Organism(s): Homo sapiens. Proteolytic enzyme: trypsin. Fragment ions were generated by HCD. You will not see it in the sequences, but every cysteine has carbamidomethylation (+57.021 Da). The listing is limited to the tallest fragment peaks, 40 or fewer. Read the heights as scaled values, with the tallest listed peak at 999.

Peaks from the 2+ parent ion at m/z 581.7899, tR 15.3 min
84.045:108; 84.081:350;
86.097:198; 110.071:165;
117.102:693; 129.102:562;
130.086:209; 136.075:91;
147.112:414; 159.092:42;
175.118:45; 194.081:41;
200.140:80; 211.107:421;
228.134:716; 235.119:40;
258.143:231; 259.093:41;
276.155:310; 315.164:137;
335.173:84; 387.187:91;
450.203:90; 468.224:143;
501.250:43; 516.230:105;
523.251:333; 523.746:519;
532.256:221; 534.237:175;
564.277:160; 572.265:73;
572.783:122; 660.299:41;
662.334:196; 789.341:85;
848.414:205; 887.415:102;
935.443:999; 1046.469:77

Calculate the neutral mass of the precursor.
M = (m/z − 1.00728) × 2 = 1161.565 Da.

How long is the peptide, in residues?
9 residues long.

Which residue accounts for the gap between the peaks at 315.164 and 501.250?
Gap: 186.086 | Match: tryptophan (W) | Residue mass: 186.079

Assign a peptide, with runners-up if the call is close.
  VQSWKEEEK (0.99)

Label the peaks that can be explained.
147.112 is y1+; 276.155 is y2+; 534.237 is y4+; 662.334 is y5+; 848.414 is y6+; 935.443 is y7+; 468.224 is y7++; 532.256 is y8++; 228.134 is b2+; 315.164 is b3+; 501.250 is b4+; 887.415 is b7+; 129.102 is y1-H2O+; 130.086 is y1-NH3+; 258.143 is y2-H2O+; 387.187 is y3-H2O+; 516.230 is y4-H2O+; 1046.469 is y8-NH3+; 523.251 is y8-H2O++; 523.746 is y8-NH3++; 211.107 is b2-NH3+; 200.140 is a2+; 572.783 is parent-H2O++; 259.093 is internal EE; 84.045 is immonium E-H2O; 84.081 is immonium K-NH3; 159.092 is immonium W